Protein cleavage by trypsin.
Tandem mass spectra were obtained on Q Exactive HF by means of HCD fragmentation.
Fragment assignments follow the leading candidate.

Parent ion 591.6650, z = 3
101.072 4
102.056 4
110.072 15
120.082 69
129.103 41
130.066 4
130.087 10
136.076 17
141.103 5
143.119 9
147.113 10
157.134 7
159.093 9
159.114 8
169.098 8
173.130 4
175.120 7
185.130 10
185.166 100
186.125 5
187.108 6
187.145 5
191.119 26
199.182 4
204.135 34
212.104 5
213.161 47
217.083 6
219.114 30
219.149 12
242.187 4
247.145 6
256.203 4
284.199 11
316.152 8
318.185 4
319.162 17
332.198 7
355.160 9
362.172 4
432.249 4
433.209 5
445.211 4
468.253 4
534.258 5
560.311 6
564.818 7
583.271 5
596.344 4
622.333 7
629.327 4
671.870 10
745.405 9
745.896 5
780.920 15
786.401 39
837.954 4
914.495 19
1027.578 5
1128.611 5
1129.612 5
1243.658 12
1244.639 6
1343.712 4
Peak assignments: 147.113 [y1]; 204.135 [y2]; 319.162 [y3]; 432.249 [y4]; 560.311 [y5]; 786.401 [y7]; 914.495 [y8]; 1027.578 [y9]; 564.818 [y10++]; 1243.658 [y11]; 622.333 [y11++]; 671.870 [y12++]; 745.405 [y13++]; 780.920 [y14++]; 213.161 [b2]; 284.199 [b3]; 129.103 [y1-H2O]; 130.087 [y1-NH3]; 186.125 [y2-H2O]; 187.108 [y2-NH3]; 185.166 [a2]; 256.203 [a3]; 157.134 [internal LA-CO]; 185.130 [internal LA]; 191.119 [internal AF-CO]; 217.083 [internal DT]; 219.114 [internal AF]; 219.149 [internal FV-CO]; 242.187 [internal IK]; 247.145 [internal FV]; 316.152 [internal VDT]; 318.185 [internal AFV]; 332.198 [internal LAF]; 355.160 [internal PEQ]; 362.172 [internal FVD]; 433.209 [internal AFVD]; 583.271 [internal PEQID]; 101.072 [Q immonium]; 102.056 [E immonium]; 120.082 [F immonium]
Assignment: VLAFVDTIKPEQIDGK
Confidence in the match: 99%
Modified residues: none
Chemical formula: C81H133N19O25
Monoisotopic mass: 1771.9720 Da
Explained intensity: 81%
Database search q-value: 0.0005
Order not shown by the fragments: V1-L2, P10-E11